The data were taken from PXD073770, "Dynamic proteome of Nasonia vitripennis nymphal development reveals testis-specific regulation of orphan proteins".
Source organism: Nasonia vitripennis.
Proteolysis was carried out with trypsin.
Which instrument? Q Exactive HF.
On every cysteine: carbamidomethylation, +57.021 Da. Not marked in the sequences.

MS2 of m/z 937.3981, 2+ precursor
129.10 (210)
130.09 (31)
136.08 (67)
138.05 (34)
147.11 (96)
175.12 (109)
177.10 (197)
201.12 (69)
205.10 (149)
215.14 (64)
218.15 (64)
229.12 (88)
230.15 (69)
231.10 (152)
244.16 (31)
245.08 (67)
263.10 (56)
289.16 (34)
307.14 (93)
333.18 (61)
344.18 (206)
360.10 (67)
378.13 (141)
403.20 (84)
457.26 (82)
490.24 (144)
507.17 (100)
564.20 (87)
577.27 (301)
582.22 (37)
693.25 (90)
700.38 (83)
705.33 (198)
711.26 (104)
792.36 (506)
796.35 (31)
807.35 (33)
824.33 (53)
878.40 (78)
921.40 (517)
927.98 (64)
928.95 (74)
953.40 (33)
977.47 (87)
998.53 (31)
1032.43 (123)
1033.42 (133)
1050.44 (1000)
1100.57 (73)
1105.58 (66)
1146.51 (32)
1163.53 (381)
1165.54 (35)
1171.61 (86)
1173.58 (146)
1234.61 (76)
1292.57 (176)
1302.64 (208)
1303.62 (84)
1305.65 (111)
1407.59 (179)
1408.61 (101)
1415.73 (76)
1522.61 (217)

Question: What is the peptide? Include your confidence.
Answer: GFFDDEIEESQSSNNR
Match probability: 99%

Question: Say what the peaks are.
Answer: 1050.44 is y9, 921.40 is y8, 792.36 is y7, 1163.53 is y10, 577.27 is y5, 1522.61 is y13, 705.33 is y6, 177.10 is a2, 1407.59 is y12, 1292.57 is y11, 205.10 is b2, 490.24 is y4, 378.13 is int FDD, 1033.42 is y9-NH3, 1032.43 is y9-H2O, 175.12 is y1, 711.26 is b6, 507.17 is int FDDE, 693.25 is b6-H2O, 403.20 is y3, 360.10 is int DDE, 245.08 is int DE, 263.10 is int FD, 582.22 is b5, 289.16 is y2, 953.40 is b8, 1146.51 is y10-NH3
Further peaks fit a co-eluting peptide: TEIILMATHTQSVLGEK, 2+, precursor 936.00. Ions: 147.11 is y1, 231.10 is b2, 333.18 is y3, 344.18 is b3, 457.26 is b4, 998.53 is y9